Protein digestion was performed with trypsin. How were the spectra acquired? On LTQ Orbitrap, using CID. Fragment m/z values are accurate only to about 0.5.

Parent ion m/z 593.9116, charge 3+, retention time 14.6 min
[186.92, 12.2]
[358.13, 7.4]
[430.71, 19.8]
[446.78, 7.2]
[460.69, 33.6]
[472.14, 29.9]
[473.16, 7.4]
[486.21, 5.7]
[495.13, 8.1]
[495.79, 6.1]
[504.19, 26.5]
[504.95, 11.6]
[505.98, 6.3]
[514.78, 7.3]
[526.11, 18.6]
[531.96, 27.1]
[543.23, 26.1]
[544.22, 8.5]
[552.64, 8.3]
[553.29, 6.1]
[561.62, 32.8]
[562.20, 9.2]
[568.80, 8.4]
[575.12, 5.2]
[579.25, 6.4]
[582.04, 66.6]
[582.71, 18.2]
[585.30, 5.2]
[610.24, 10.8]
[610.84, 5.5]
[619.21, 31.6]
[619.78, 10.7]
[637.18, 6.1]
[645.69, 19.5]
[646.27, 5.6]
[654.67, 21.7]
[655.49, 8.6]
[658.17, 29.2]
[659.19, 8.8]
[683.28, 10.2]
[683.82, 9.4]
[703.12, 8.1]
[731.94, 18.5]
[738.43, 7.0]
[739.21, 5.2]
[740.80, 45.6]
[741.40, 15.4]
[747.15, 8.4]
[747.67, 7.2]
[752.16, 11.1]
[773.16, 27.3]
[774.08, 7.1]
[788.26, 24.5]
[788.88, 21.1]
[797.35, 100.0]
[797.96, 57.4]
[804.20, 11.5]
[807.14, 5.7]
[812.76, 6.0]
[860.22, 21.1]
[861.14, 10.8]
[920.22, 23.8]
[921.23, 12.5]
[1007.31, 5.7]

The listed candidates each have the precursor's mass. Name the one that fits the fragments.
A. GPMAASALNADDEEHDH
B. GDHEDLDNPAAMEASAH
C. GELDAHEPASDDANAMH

Answer: C (GELDAHEPASDDANAMH).

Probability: 99%
Annotation: y3 +AMH at 358.13, y4 +N at 472.14, y5 +A at 543.23, y6 +D at 658.17, y7 +D at 773.16, y8 +S at 860.22, y8^2+ at 430.71, y10^2+ +PA at 514.78, y11^2+ +E at 579.25, y13^2+ +AH at 683.28, y14^2+ +D at 740.80, y15^2+ +L at 797.35, y15^3+ at 531.96, b2 +GE at 186.92, b5 +LDA at 486.21, b7 +HE at 752.16, b9 +PA at 920.22, b9^2+ at 460.69, b10 +S at 1007.31, b10^2+ at 504.19, b11^2+ +D at 561.62, b12^2+ +D at 619.21, b13^2+ +A at 654.67, b15^2+ +NA at 747.15, b16^2+ +M at 812.76, y15-H2O^2+ at 788.26, b10-H2O^2+ at 495.13, b11-H2O^2+ at 552.64, b12-H2O^2+ at 610.24, b13-H2O^2+ at 645.69, y4 isotope at 473.16, y5 isotope at 544.22, y6 isotope at 659.19, y7 isotope at 774.08, y8 isotope at 861.14, b9 isotope at 921.23